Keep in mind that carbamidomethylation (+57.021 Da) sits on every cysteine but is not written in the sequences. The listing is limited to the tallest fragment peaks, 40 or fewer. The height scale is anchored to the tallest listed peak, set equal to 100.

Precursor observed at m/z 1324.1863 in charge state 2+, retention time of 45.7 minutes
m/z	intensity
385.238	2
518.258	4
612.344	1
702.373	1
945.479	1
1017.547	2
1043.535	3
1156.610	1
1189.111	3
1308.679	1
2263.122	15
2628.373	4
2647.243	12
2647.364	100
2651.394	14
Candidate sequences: {"VTAIPEGFEVIGTSTGAPFAAIANDAK": "60%"}
Annotated peaks: 2647.364 = parent, 2263.122 = y23, 518.258 = y5, 1043.535 = b10, 385.238 = b4, 1017.547 = y10, 1156.610 = b11, 702.373 = y7

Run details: Sample organism: Caulobacter vibrioides NA1000. Experimental condition: strain: NA1000; material: whole cells. Proteolysis was carried out with trypsin. Instrument used: timsTOF Pro.